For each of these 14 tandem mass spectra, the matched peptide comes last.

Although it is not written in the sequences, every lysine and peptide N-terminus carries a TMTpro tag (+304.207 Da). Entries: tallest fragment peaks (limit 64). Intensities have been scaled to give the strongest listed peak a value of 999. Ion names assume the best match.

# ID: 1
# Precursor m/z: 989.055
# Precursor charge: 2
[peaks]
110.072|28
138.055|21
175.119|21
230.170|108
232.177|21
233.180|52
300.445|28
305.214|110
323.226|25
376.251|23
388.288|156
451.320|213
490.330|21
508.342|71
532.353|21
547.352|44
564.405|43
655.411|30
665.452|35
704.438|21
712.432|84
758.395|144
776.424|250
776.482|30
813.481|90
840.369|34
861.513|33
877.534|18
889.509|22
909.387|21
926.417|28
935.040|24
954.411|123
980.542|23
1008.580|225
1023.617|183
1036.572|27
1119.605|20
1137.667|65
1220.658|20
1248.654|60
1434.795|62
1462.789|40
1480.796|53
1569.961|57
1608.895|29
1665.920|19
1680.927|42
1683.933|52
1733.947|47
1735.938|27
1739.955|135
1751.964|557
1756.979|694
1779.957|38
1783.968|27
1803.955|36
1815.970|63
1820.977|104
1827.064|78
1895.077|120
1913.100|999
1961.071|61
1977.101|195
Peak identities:
m/z 451.320: y1
m/z 564.405: y2
m/z 665.452: y3
m/z 376.251: b1
m/z 532.353: b2
m/z 776.424: b4
m/z 889.509: b5
m/z 1036.572: b6
m/z 776.482: y4-H2O
m/z 877.534: y5-CH4SO
m/z 1248.654: b8-CH4SO
m/z 1462.789: b10-CH4SO
m/z 861.513: a5
m/z 1008.580: a6
m/z 980.542: p-NH3(2+)
m/z 1977.101: p
m/z 305.214: intact tag
Hits:
  AREDIFM[Oxidation]ETLK [90%]

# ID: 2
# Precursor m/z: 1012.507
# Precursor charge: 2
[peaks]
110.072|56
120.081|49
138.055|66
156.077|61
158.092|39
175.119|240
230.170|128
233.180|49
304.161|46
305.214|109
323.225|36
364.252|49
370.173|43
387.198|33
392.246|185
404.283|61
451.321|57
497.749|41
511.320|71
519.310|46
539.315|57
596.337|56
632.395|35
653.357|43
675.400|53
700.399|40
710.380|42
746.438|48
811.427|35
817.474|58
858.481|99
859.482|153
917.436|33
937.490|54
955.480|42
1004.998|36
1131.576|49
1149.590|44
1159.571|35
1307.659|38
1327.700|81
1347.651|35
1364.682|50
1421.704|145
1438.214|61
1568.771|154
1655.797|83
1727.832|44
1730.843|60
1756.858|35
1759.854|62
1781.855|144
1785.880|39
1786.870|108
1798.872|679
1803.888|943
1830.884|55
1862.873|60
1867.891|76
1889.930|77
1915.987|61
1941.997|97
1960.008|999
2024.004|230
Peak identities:
m/z 175.119: y1
m/z 304.161: y2
m/z 392.246: b1
m/z 539.315: b2
m/z 596.337: b3
m/z 653.357: b4
m/z 710.380: b5
m/z 811.427: b6
m/z 955.480: b8
m/z 1159.571: b10
m/z 1347.651: b12
m/z 158.092: y1-NH3
m/z 387.198: y3-CH4SO
m/z 700.399: y6-CH4SO
m/z 1149.590: y11-CH4SO
m/z 1307.659: y13-CH4SO
m/z 1364.682: y14-CH4SO
m/z 1421.704: y15-CH4SO
m/z 1568.771: y16-CH4SO
m/z 364.252: a1
m/z 511.320: a2
m/z 1131.576: a10
m/z 2024.004: p
m/z 120.081: imm F
m/z 305.214: intact tag
Hits:
  SFGGGTGSGFTSLLM[Oxidation]ER [99%]

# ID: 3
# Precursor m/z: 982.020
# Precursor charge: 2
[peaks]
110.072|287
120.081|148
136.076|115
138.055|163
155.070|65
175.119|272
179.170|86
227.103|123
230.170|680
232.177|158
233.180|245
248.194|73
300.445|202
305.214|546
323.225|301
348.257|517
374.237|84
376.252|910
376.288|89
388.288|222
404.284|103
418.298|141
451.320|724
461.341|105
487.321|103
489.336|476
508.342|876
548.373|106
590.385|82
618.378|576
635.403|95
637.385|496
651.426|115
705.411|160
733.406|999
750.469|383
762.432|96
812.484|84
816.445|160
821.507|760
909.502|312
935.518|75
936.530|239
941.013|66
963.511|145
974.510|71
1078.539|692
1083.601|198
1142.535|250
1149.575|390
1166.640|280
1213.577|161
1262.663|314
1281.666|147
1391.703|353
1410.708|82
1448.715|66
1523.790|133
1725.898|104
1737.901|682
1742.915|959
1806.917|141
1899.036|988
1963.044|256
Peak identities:
m/z 451.320: y1
m/z 508.342: y2
m/z 637.385: y3
m/z 750.469: y4
m/z 821.507: y5
m/z 936.530: y6
m/z 1083.601: y7
m/z 376.252: b1
m/z 489.336: b2
m/z 618.378: b3
m/z 733.406: b4
m/z 1142.535: b7
m/z 1213.577: b8
m/z 1166.640: y8-CH4SO
m/z 1281.666: y9-CH4SO
m/z 1410.708: y10-CH4SO
m/z 1523.790: y11-CH4SO
m/z 816.445: b5-CH4SO
m/z 963.511: b6-CH4SO
m/z 1078.539: b7-CH4SO
m/z 1149.575: b8-CH4SO
m/z 1262.663: b9-CH4SO
m/z 1391.703: b10-CH4SO
m/z 1448.715: b11-CH4SO
m/z 348.257: a1
m/z 461.341: a2
m/z 590.385: a3
m/z 705.411: a4
m/z 1963.044: p
m/z 120.081: imm F
m/z 305.214: intact tag
Hits:
  ALEDM[Oxidation]FDALEGK [99%]

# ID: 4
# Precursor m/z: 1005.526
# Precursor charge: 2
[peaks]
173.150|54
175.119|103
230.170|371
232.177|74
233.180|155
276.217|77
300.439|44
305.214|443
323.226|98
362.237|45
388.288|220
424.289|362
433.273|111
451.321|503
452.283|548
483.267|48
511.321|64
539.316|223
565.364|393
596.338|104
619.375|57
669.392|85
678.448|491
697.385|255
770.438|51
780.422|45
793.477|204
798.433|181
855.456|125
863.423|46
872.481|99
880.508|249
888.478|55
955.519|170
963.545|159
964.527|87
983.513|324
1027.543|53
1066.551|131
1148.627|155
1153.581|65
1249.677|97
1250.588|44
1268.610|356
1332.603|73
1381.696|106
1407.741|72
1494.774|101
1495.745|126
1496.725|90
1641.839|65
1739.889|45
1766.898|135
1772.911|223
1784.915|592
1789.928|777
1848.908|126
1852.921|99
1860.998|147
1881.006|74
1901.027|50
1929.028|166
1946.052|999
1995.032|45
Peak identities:
m/z 451.321: y1
m/z 565.364: y2
m/z 678.448: y3
m/z 793.477: y4
m/z 880.508: y5
m/z 1027.543: y6
m/z 452.283: b1
m/z 539.316: b2
m/z 596.338: b3
m/z 697.385: b4
m/z 798.433: b5
m/z 855.456: b6
m/z 983.513: b7
m/z 1332.603: b10
m/z 963.545: y6-CH4SO
m/z 1148.627: y8-CH4SO
m/z 1249.677: y9-CH4SO
m/z 1407.741: y11-CH4SO
m/z 1494.774: y12-CH4SO
m/z 780.422: b5-H2O
m/z 1066.551: b8-CH4SO
m/z 1153.581: b9-CH4SO
m/z 1268.610: b10-CH4SO
m/z 1381.696: b11-CH4SO
m/z 1495.745: b12-CH4SO
m/z 424.289: a1
m/z 511.321: a2
m/z 669.392: a4
m/z 770.438: a5
m/z 955.519: a7
m/z 305.214: intact tag
Hits:
  FSGTTGQM[Oxidation]SDLNK [99%]

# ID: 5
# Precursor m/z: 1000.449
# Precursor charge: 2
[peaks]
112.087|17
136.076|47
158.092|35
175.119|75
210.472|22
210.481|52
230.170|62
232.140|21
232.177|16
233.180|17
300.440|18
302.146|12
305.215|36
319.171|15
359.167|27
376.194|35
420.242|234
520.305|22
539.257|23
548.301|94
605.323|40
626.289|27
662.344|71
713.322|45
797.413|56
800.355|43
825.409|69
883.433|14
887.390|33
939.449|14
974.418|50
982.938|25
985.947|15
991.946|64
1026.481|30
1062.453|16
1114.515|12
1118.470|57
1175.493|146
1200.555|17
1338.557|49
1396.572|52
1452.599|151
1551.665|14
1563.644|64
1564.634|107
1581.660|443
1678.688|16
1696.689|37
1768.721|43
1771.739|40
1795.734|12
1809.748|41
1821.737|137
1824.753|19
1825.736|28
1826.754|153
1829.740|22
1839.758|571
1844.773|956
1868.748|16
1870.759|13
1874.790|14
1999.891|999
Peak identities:
m/z 175.119: y1
m/z 232.140: y2
m/z 1452.599: y12
m/z 548.301: b2
m/z 158.092: y1-NH3
m/z 1175.493: y10-NH3
m/z 1563.644: y13-H2O
m/z 520.305: a2
m/z 991.946: p-NH3(2+)
m/z 1999.891: p
m/z 112.087: imm R-NH3
m/z 305.215: intact tag
m/z 1564.634: y13-H2O+i
Hits:
  NEEMEVMEVEDEGR [90%]

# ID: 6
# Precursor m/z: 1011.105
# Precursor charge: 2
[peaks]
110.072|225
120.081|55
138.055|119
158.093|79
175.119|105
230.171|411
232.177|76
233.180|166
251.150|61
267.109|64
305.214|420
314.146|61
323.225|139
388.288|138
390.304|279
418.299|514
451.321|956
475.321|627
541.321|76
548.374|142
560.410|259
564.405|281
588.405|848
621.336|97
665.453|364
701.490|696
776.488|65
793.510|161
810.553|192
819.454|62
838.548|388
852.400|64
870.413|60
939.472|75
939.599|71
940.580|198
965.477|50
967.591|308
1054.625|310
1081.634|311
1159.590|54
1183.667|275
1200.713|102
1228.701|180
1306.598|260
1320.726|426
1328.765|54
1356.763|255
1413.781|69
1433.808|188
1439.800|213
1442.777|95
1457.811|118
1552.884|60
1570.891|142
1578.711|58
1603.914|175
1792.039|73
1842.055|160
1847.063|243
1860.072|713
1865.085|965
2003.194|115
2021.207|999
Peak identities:
m/z 451.321: y1
m/z 564.405: y2
m/z 665.453: y3
m/z 793.510: y4
m/z 940.580: y5
m/z 1054.625: y6
m/z 1183.667: y7
m/z 1320.726: y8
m/z 1433.808: y9
m/z 1603.914: y11
m/z 418.299: b1
m/z 475.321: b2
m/z 588.405: b3
m/z 701.490: b4
m/z 838.548: b5
m/z 967.591: b6
m/z 1081.634: b7
m/z 541.321: b7(2+)
m/z 1228.701: b8
m/z 1356.763: b9
m/z 1457.811: b10
m/z 1570.891: b11
m/z 776.488: y4-NH3
m/z 1439.800: b10-H2O
m/z 1552.884: b11-H2O
m/z 390.304: a1
m/z 560.410: a3
m/z 810.553: a5
m/z 939.599: a6
m/z 1200.713: a8
m/z 1328.765: a9
m/z 2021.207: p
m/z 251.150: int. LH
m/z 267.109: int. HE
m/z 110.072: imm H
m/z 120.081: imm F
m/z 305.214: intact tag
Hits:
  IGILHENFQTLK [99%]

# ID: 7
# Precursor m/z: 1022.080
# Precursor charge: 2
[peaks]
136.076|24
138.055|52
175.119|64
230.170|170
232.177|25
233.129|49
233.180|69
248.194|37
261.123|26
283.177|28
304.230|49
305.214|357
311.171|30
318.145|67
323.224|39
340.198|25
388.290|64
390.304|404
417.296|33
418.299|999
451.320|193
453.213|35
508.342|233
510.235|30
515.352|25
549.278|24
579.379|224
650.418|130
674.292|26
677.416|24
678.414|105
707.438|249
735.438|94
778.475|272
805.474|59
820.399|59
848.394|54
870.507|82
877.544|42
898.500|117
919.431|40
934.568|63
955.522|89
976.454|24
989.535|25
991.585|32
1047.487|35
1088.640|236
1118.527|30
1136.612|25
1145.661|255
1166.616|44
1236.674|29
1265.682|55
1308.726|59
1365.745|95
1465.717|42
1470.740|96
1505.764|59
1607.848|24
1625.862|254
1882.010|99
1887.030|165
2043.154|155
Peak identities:
m/z 451.320: y1
m/z 508.342: y2
m/z 579.379: y3
m/z 650.418: y4
m/z 707.438: y5
m/z 778.475: y6
m/z 877.544: y7
m/z 934.568: y8
m/z 991.585: y9
m/z 1088.640: y10
m/z 1145.661: y11
m/z 1308.726: y12
m/z 1365.745: y13
m/z 1625.862: y15
m/z 418.299: b1
m/z 515.352: b2
m/z 678.414: b3
m/z 735.438: b4
m/z 898.500: b5
m/z 955.522: b6
m/z 1166.616: b9
m/z 1265.682: b10
m/z 390.304: a1
m/z 870.507: a5
m/z 2043.154: p
m/z 233.129: int. PY-CO
m/z 261.123: int. PY
m/z 311.171: int. PGGV
m/z 318.145: int. PYG
m/z 136.076: imm Y
m/z 305.214: intact tag
Hits:
  LPYGYGPGGVAGAAGK [99%]

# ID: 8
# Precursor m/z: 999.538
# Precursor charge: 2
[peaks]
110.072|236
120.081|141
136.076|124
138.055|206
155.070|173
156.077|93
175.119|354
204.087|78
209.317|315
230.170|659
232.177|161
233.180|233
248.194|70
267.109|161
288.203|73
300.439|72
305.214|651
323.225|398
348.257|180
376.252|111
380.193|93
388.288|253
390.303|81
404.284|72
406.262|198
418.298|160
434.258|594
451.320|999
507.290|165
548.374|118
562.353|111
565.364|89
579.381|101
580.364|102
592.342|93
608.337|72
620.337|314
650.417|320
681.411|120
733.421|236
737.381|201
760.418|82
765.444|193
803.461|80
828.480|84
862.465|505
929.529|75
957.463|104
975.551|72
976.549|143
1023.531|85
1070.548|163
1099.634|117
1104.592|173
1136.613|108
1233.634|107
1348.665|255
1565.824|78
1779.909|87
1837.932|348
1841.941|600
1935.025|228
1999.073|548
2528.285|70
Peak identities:
m/z 451.320: y1
m/z 579.381: y2
m/z 650.417: y3
m/z 765.444: y4
m/z 1023.531: y6
m/z 1136.613: y7
m/z 434.258: b1
m/z 620.337: b2
m/z 733.421: b3
m/z 862.465: b4
m/z 975.551: b5
m/z 1104.592: b6
m/z 1233.634: b7
m/z 1348.665: b8
m/z 562.353: y2-NH3
m/z 406.262: a1
m/z 592.342: a2
m/z 305.214: intact tag
Hits:
  EWLELEEDAQK [99%]

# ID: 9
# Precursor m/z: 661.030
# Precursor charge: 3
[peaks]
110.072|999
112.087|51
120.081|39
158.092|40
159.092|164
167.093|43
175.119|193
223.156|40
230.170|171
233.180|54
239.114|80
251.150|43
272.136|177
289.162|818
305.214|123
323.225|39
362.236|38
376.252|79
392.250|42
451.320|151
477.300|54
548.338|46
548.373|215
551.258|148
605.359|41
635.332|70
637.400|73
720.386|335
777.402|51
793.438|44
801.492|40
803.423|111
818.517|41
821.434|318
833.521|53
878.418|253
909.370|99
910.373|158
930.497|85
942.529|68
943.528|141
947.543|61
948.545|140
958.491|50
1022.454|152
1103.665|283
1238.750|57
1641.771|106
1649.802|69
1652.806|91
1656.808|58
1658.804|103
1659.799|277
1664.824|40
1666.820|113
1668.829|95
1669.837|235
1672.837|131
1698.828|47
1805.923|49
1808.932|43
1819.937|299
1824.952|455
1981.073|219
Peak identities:
m/z 451.320: y1
m/z 548.373: y2
m/z 818.517: y4
m/z 1103.665: y6
m/z 362.236: b1
m/z 635.332: b4
m/z 878.418: b6
m/z 801.492: y4-NH3
m/z 1981.073: p
m/z 112.087: imm R-NH3
m/z 159.092: imm W
m/z 305.214: intact tag
Hits:
  GSGEQDWVNRPK [90%]

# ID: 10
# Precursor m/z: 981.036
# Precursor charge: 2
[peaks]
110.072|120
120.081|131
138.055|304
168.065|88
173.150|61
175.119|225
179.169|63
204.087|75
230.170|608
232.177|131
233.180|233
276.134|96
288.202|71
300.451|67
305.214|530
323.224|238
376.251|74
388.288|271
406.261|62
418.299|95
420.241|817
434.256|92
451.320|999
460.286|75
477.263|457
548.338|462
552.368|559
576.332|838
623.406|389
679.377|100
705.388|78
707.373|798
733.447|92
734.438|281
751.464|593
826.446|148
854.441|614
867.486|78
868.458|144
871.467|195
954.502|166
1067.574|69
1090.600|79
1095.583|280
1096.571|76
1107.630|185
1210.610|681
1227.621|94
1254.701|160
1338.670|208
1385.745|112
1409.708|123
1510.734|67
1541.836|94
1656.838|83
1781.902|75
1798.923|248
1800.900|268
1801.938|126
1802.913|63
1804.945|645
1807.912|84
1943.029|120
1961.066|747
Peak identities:
m/z 451.320: y1
m/z 552.368: y2
m/z 623.406: y3
m/z 751.464: y4
m/z 1107.630: y7
m/z 1254.701: y8
m/z 1385.745: y9
m/z 1541.836: y11
m/z 420.241: b1
m/z 477.263: b2
m/z 576.332: b3
m/z 707.373: b4
m/z 854.441: b5
m/z 1095.583: b7
m/z 1210.610: b8
m/z 1338.670: b9
m/z 1409.708: b10
m/z 733.447: y4-H2O
m/z 734.438: y4-NH3
m/z 1090.600: y7-NH3
m/z 548.338: a3
m/z 679.377: a4
m/z 826.446: a5
m/z 1961.066: p
m/z 276.134: int. FQ
m/z 120.081: imm F
m/z 305.214: intact tag
Hits:
  DGVMFQIDQATK [99%]

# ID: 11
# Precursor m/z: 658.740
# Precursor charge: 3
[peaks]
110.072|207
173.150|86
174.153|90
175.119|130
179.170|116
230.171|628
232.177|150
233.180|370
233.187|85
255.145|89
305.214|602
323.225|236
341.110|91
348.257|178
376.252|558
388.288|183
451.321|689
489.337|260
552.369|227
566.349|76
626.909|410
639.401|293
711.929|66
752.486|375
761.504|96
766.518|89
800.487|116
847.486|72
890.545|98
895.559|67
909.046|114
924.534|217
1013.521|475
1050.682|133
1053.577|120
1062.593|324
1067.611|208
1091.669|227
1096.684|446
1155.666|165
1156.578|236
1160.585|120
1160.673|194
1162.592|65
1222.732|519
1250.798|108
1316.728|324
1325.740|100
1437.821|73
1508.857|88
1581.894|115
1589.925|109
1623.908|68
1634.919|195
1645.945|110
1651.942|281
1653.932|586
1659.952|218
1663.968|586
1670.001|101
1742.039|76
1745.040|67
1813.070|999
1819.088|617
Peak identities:
m/z 451.321: y1
m/z 552.369: y2
m/z 639.401: y3
m/z 752.486: y4
m/z 924.534: y6
m/z 1053.577: y7
m/z 376.252: b1
m/z 489.337: b2
m/z 1050.682: b4
m/z 1222.732: b6
m/z 711.929: b8(2+)
m/z 348.257: a1
m/z 305.214: intact tag
Hits:
  AIKEGDLSTK [99%]

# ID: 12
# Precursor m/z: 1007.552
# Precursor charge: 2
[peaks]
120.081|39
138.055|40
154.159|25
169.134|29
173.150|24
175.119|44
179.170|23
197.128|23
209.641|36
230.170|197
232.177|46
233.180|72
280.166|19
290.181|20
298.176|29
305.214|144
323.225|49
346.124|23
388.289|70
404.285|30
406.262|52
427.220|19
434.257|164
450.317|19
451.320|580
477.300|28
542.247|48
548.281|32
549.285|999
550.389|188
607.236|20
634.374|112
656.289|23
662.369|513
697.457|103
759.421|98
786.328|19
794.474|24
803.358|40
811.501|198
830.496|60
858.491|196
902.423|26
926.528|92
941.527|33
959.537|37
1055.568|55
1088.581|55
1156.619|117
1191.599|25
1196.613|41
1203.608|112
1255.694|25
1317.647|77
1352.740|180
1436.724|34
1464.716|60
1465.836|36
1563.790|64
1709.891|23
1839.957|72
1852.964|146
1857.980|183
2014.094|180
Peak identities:
m/z 451.320: y1
m/z 550.389: y2
m/z 697.457: y3
m/z 811.501: y4
m/z 926.528: y5
m/z 1055.568: y6
m/z 1156.619: y7
m/z 1255.694: y8
m/z 1352.740: y9
m/z 1465.836: y10
m/z 434.257: b1
m/z 549.285: b2
m/z 662.369: b3
m/z 759.421: b4
m/z 858.491: b5
m/z 959.537: b6
m/z 1088.581: b7
m/z 1203.608: b8
m/z 1317.647: b9
m/z 1464.716: b10
m/z 1563.790: b11
m/z 794.474: y4-NH3
m/z 941.527: b6-H2O
m/z 406.262: a1
m/z 634.374: a3
m/z 830.496: a5
m/z 1436.724: a10
m/z 2014.094: p
m/z 169.134: int. PV-CO
m/z 197.128: int. PV
m/z 280.166: int. PVT-H2O
m/z 298.176: int. PVT
m/z 346.124: int. TED
m/z 427.220: int. PVTE
m/z 542.247: int. PVTED
m/z 656.289: int. PVTEDN
m/z 120.081: imm F
m/z 305.214: intact tag
Hits:
  EDLPVTEDNFVK [99%]

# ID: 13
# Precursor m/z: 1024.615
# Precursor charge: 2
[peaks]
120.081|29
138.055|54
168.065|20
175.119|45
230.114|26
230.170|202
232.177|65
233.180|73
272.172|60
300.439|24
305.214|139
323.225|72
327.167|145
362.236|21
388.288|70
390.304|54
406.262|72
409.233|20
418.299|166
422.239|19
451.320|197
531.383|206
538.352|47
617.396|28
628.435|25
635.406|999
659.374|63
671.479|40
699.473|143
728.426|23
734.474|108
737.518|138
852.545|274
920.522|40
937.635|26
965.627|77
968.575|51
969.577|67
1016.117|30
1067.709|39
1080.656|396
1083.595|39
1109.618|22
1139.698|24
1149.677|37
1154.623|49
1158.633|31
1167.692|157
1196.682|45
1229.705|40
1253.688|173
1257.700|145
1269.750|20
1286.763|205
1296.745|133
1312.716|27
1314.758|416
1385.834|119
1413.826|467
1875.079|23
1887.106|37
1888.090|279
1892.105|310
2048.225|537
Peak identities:
m/z 451.320: y1
m/z 538.352: y2
m/z 635.406: y3
m/z 734.474: y4
m/z 968.575: y6
m/z 1083.595: y7
m/z 1196.682: y8
m/z 737.518: b1
m/z 852.545: b2
m/z 965.627: b3
m/z 1080.656: b4
m/z 1167.692: b5
m/z 1314.758: b6
m/z 1413.826: b7
m/z 617.396: y3-H2O
m/z 1149.677: b5-H2O
m/z 1296.745: b6-H2O
m/z 937.635: a3
m/z 1139.698: a5
m/z 1286.763: a6
m/z 1385.834: a7
m/z 2048.225: p
m/z 120.081: imm F
m/z 305.214: intact tag
Hits:
  KDIDSFVPSK [99%]

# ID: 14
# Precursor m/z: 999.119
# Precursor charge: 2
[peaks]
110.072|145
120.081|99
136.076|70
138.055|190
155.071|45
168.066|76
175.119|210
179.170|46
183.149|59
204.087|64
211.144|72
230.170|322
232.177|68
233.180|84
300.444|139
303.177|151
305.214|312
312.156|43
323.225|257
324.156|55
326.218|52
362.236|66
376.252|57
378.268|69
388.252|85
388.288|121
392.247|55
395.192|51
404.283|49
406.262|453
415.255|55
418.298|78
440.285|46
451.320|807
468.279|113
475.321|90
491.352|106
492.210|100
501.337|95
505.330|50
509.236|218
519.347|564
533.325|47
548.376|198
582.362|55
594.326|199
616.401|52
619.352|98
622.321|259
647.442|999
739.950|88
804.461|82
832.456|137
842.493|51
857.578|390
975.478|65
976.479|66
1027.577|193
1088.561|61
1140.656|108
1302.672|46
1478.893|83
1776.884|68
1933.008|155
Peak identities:
m/z 451.320: y1
m/z 647.442: y3
m/z 857.578: y5
m/z 1478.893: y11
m/z 739.950: y11(2+)
m/z 406.262: b1
m/z 519.347: b2
m/z 616.401: b3
m/z 842.493: b5
m/z 1027.577: b7
m/z 1140.656: b8
m/z 501.337: b2-H2O
m/z 378.268: a1
m/z 491.352: a2
m/z 183.149: int. IP-CO
m/z 211.144: int. IP
m/z 324.156: int. PPE
m/z 395.192: int. PPEA
m/z 509.236: int. PPEAN
m/z 622.321: int. PPEANI
m/z 305.214: intact tag
Hits:
  TIPPEANIPIPVK [99%]

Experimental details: Material from Homo sapiens was analysed. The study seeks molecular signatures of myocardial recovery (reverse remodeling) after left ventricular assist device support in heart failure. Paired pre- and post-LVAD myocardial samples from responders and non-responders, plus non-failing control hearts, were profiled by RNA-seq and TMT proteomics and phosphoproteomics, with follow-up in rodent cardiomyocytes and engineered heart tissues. Peptides were generated by digestion with trypsin. Spectra from Q Exactive HF-X. Note that fragments of known charge are reported as if singly charged.